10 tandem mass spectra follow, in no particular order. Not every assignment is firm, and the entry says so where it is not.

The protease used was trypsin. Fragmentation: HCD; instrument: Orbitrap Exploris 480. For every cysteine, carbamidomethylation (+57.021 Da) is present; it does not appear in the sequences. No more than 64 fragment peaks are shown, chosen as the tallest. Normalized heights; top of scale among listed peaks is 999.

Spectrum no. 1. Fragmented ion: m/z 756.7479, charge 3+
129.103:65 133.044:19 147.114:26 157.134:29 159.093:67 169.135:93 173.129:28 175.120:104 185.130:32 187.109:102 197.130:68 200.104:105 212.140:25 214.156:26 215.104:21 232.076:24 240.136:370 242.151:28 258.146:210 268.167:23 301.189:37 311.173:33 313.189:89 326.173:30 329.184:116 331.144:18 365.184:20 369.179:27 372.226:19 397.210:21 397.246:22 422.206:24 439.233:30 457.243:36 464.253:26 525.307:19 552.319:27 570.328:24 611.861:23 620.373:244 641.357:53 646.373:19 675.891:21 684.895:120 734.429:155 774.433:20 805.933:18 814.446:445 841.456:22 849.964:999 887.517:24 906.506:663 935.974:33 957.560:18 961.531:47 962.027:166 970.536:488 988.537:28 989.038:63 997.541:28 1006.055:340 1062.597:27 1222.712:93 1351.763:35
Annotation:
m/z 133.04: imm. C(cam)
m/z 157.13: internal-LA-28
m/z 159.09: imm. W
m/z 169.14: internal-PV-28
m/z 175.12: y1
m/z 185.13: internal-LA
m/z 197.13: internal-PV
m/z 200.10: internal-AQ
m/z 214.16: internal-QL-28
m/z 232.08: internal-AC
m/z 240.14: b3-18
m/z 242.15: internal-QL
m/z 258.15: b3
m/z 301.19: a4
m/z 311.17: b4-18
m/z 313.19: internal-LAQ
m/z 326.17: internal-VEP
m/z 329.18: b4
m/z 331.14: internal-ACV
m/z 372.23: y3-17
m/z 439.23: b5-18
m/z 457.24: b5
m/z 552.32: b6-18
m/z 570.33: b6
m/z 611.86: y10-17^2
m/z 620.37: y10^2
m/z 646.37: y5
m/z 675.89: y11-18^2
m/z 684.90: y11^2
m/z 734.43: y12^2
m/z 774.43: y6
m/z 805.93: y13-17^2
m/z 814.45: y13^2
m/z 841.46: y14-17^2
m/z 849.96: y14^2
m/z 887.52: y7
m/z 906.51: y15^2
m/z 961.53: y16-18^2
m/z 962.03: y16-17^2
m/z 970.54: y16^2
m/z 988.54: b18-17^2
m/z 989.04: b18-17^2+i
m/z 997.54: y17-17^2
m/z 1006.06: y17^2
m/z 1062.60: y18^2
m/z 1222.71: y10-17
m/z 1351.76: y11-17
Suggested sequence: GSLAQLACVEPVRLQAWLTR
Posterior probability: 99%
Next best: none
Theoretical neutral mass: 2267.2209 Da; Intensity explained: 91%; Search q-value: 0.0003

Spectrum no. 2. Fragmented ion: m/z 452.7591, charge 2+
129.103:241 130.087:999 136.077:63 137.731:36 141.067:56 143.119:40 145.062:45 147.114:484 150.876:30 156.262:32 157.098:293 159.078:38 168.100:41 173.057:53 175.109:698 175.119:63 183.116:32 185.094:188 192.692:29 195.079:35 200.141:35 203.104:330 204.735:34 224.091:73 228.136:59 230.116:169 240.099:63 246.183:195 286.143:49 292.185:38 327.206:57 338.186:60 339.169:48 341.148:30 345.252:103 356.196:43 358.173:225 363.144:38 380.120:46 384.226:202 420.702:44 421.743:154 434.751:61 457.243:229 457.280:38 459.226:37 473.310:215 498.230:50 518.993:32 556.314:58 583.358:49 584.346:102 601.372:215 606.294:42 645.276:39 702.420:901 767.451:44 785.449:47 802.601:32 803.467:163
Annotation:
m/z 129.10: y1-18
m/z 130.09: y1-17
m/z 147.11: y1
m/z 175.11: a2
m/z 185.09: b2-18
m/z 200.14: internal-QV-28
m/z 203.10: b2
m/z 228.14: internal-QV
m/z 230.12: internal-TQ
m/z 246.18: y2
m/z 286.14: b3-18
m/z 327.21: internal-QVV
m/z 345.25: y3
m/z 356.20: internal-QQV
m/z 358.17: internal-TQQ
m/z 457.24: internal-TQQV
m/z 459.23: internal-TTQQ
m/z 473.31: y4
m/z 584.35: y5-17
m/z 601.37: y5
m/z 702.42: y6
m/z 803.47: y7
Suggested sequence: TTTQQVVK
Posterior probability: 99%
Next best: none
Theoretical neutral mass: 903.5025 Da; Intensity explained: 72%; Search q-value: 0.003

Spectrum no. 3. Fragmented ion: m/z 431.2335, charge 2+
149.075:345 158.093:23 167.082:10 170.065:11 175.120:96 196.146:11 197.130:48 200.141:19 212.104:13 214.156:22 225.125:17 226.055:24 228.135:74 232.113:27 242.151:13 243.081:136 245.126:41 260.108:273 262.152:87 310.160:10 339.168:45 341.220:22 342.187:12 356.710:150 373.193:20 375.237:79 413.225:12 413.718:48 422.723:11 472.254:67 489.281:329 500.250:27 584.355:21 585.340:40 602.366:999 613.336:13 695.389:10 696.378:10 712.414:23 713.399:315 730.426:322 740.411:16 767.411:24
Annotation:
m/z 158.09: y1-17
m/z 175.12: y1
m/z 200.14: internal-LN-28
m/z 214.16: internal-QL-28
m/z 228.14: internal-LN
m/z 232.11: a2
m/z 242.15: internal-QL
m/z 243.08: b2-17
m/z 245.13: y2-17
m/z 260.11: b2
m/z 262.15: y2
m/z 341.22: internal-LNL
m/z 356.71: y6-18^2
m/z 373.19: b3
m/z 375.24: y3
m/z 422.72: parent-17^2
m/z 472.25: y4-17
m/z 489.28: y4
m/z 584.36: y5-18
m/z 585.34: y5-17
m/z 602.37: y5
m/z 712.41: y6-18
m/z 713.40: y6-17
m/z 730.43: y6
Suggested sequence: MQLNLSR
Posterior probability: 99%
Next best: none
Theoretical neutral mass: 860.4538 Da; Intensity explained: 82%; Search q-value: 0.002

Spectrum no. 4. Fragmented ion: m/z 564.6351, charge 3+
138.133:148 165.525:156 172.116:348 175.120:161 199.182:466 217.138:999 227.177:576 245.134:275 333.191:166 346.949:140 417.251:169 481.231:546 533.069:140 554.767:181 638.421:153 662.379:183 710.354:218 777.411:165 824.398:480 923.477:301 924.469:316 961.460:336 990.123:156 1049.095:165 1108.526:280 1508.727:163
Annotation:
m/z 175.12: y1
m/z 199.18: internal-LL-28
m/z 217.14: a2
m/z 227.18: internal-LL
m/z 245.13: b2
m/z 333.19: y3
m/z 481.23: y8^2
m/z 554.77: y9^2
m/z 710.35: y6
m/z 824.40: y7
m/z 961.46: y8
m/z 1108.53: y9
Suggested sequence: MLLLIFHNFTETGR
Posterior probability: 99%
Next best: none
Theoretical neutral mass: 1690.8865 Da; Intensity explained: 63%; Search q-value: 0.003

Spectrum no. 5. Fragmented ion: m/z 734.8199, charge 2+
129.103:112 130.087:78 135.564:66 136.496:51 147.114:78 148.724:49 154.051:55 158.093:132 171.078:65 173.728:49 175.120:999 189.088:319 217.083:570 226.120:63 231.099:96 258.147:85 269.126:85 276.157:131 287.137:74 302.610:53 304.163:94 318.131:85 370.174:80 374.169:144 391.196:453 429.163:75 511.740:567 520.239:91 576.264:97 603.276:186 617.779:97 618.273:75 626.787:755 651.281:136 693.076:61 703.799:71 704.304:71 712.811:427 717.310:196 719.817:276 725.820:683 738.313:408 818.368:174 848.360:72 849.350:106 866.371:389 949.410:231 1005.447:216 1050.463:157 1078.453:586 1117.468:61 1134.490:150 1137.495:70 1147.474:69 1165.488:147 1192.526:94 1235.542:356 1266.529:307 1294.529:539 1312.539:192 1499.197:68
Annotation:
m/z 158.09: y1-17
m/z 175.12: y1
m/z 189.09: a2
m/z 217.08: b2
m/z 231.10: internal-ET
m/z 287.14: y2-17
m/z 304.16: y2
m/z 318.13: b3
m/z 374.17: y3-17
m/z 391.20: y3
m/z 429.16: b4-18
m/z 511.74: y8^2
m/z 520.24: y4
m/z 576.26: y9^2
m/z 603.28: b5
m/z 617.78: y10-18^2
m/z 618.27: y10-17^2
m/z 626.79: y10^2
m/z 651.28: y5
m/z 725.82: parent-18^2
m/z 738.31: y6
m/z 818.37: b7
m/z 848.36: y7-18
m/z 849.35: y7-17
m/z 866.37: y7
m/z 949.41: b8
m/z 1005.45: y8-17
m/z 1050.46: a9
m/z 1078.45: b9
m/z 1134.49: y9-17
m/z 1137.50: a10
m/z 1147.47: b10-18
m/z 1165.49: b10
m/z 1235.54: y10-17
m/z 1266.53: a11
m/z 1294.53: b11
Suggested sequence: SETERQSMESER
Posterior probability: 99%
Next best: none
Theoretical neutral mass: 1467.6260 Da; Intensity explained: 79%; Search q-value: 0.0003

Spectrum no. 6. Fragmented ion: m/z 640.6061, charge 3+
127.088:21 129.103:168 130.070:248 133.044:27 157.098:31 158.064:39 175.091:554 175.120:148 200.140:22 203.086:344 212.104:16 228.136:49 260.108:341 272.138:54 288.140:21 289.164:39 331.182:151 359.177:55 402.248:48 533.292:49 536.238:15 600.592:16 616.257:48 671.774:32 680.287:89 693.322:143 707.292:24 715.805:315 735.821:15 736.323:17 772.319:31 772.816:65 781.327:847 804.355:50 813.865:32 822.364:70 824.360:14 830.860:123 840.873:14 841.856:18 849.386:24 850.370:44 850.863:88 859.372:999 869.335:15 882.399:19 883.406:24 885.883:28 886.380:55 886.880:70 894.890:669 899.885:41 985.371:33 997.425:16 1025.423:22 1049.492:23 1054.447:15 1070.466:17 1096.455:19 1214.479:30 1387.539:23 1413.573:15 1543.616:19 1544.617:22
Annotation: no ion series assigned
Suggested sequence: no confident match

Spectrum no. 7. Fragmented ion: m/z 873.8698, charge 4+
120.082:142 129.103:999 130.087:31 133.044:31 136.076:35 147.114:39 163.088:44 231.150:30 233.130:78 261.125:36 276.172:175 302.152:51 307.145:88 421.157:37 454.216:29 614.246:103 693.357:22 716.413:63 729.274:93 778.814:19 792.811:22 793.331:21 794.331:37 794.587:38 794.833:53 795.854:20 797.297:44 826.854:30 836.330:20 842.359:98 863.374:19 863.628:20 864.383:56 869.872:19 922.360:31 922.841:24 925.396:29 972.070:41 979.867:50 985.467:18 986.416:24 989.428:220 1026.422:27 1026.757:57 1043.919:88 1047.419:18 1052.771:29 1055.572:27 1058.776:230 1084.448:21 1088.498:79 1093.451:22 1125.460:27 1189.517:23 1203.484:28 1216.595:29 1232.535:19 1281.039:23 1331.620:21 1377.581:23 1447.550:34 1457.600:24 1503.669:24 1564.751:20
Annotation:
m/z 120.08: imm. F
m/z 129.10: y1-18
m/z 130.09: y1-17
m/z 133.04: imm. C(cam)
m/z 136.08: imm. Y
m/z 147.11: y1
m/z 163.09: a1
m/z 233.13: internal-PY-28
m/z 261.13: internal-PY
m/z 302.15: b2-17
m/z 307.15: y2
m/z 421.16: internal-PYC
m/z 454.22: y3
m/z 614.25: y4
m/z 729.27: y5
m/z 794.33: y25^4
m/z 794.59: y25^4+i
m/z 794.83: y25^4+2i
m/z 795.85: y13^2
m/z 797.30: internal-PYCNFD
m/z 842.36: y6
m/z 864.38: y14^2
m/z 972.07: y23^3
m/z 986.42: y16^2
m/z 989.43: y7
m/z 1026.42: y24^3
m/z 1026.76: y24^3+i
m/z 1058.78: y25^3
m/z 1088.50: y8
m/z 1125.46: y18^2
m/z 1189.52: y19^2
m/z 1216.60: y9
m/z 1331.62: y10
m/z 1377.58: y22^2
m/z 1457.60: y23^2
m/z 1503.67: y12
Suggested sequence: (carb)-FKPYCNFDKYDEDHSGDDKVFLDCFCK
Posterior probability: 50%
Next best: FK(carb)PYCNFDKYDEDHSGDDKVFLDCFCK (prob. 15%)
The site of the modification is ambiguous.

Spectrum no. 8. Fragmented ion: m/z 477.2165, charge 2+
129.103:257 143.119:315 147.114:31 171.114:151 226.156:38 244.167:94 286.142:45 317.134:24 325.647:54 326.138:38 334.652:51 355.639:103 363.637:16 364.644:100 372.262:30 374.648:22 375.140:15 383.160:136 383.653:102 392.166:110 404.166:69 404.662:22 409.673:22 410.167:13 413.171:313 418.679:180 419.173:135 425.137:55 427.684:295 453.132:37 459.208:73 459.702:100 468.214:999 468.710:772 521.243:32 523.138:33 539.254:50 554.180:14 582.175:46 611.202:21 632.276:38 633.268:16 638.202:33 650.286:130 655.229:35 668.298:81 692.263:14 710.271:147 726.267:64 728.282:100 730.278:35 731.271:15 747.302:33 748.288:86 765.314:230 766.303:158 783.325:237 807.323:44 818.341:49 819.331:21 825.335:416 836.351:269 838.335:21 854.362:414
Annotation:
m/z 129.10: y1-18
m/z 143.12: a2
m/z 147.11: y1
m/z 171.11: b2
m/z 226.16: y2-18
m/z 244.17: y2
m/z 286.14: b3
m/z 325.65: y5-18^2
m/z 326.14: y5-17^2
m/z 334.65: y5^2
m/z 355.64: b6^2
m/z 372.26: y3
m/z 383.16: y6-18^2
m/z 383.65: y6-17^2
m/z 392.17: y6^2
m/z 404.17: b7^2
m/z 418.68: y7-18^2
m/z 419.17: y7-17^2
m/z 425.14: a4
m/z 427.68: y7^2
m/z 453.13: b4
m/z 468.21: parent-18^2
m/z 468.71: parent-17^2
m/z 554.18: a5
m/z 582.18: b5
m/z 650.29: y5-18
m/z 668.30: y5
m/z 692.26: b6-18
m/z 710.27: b6
m/z 765.31: y6-18
m/z 766.30: y6-17
m/z 783.33: y6
m/z 807.32: b7
m/z 836.35: y7-18
m/z 854.36: y7
Suggested sequence: VADEEKPK with a calcium ion in place of two protons (+37.947 Da) (unlocalised)
Posterior probability: 90%
Next best: none

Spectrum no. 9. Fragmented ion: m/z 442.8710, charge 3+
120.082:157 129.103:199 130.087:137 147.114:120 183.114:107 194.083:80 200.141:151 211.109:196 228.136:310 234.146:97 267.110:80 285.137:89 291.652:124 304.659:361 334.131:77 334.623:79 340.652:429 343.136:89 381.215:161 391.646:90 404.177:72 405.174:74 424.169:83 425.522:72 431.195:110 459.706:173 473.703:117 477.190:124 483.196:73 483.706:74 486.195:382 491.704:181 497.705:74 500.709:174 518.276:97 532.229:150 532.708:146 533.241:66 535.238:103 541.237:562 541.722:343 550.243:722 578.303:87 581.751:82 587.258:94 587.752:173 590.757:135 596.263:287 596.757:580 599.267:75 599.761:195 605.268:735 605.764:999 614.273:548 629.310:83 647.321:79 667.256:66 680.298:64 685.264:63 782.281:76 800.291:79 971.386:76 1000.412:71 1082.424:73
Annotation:
m/z 120.08: imm. F
m/z 129.10: y1-18
m/z 130.09: y1-17
m/z 147.11: y1
m/z 200.14: a2
m/z 211.11: b2-17
m/z 228.14: b2
m/z 234.15: y2
m/z 267.11: internal-EH
m/z 285.14: internal-HF
m/z 381.22: y3
m/z 391.65: y6-18^2
m/z 473.70: b8^2
m/z 491.70: y8-18^2
m/z 500.71: y8^2
m/z 518.28: y4
m/z 541.24: y9-18^2
m/z 550.24: y9^2
m/z 581.75: b10-18^2
m/z 590.76: b10^2
m/z 605.27: y10-18^2
m/z 605.76: y10-17^2
m/z 614.27: y10^2
m/z 629.31: y5-18
m/z 647.32: y5
m/z 680.30: b6
m/z 782.28: y6-18
m/z 800.29: y6
m/z 1000.41: y8
Suggested sequence: VQVSLDEHFSK, carrying a calcium ion in place of two protons (+37.947 Da) at an undetermined site
Posterior probability: 90%
Next best: none

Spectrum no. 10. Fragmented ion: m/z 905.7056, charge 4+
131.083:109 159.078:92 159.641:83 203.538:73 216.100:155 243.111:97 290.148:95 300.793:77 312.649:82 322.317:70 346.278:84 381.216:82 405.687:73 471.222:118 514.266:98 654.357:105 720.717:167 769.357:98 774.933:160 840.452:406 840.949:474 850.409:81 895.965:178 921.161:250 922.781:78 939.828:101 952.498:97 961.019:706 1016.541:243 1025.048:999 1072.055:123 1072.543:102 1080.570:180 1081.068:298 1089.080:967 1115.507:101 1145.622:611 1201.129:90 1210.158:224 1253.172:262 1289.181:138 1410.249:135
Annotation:
m/z 131.08: a2
m/z 159.08: b2
m/z 216.10: b3
m/z 243.11: internal-GGQ
m/z 471.22: internal-PSASQ
m/z 514.27: b6
m/z 654.36: y11^2
m/z 774.93: y13^2
m/z 840.45: y14^2
m/z 840.95: y14^2+i
m/z 895.97: y15-17^2
m/z 939.83: y25^3
m/z 952.50: y16-17^2
m/z 961.02: y16^2
m/z 1016.54: y17-17^2
m/z 1025.05: y17^2
m/z 1080.57: y18-17^2
m/z 1081.07: y18-17^2+i
m/z 1089.08: y18^2
m/z 1115.51: b13
m/z 1145.62: y19^2
m/z 1201.13: y20-17^2
m/z 1253.17: y21^2
Suggested sequence: SAGGQLN(deam)SSGPSASQLQQLQMQLQLERQHAQAAR
Posterior probability: 70%
Next best: SAGGQLNSSGPSASQ(deam)LQQLQMQLQLERQHAQAAR (prob. 10%)
The site of the modification is ambiguous.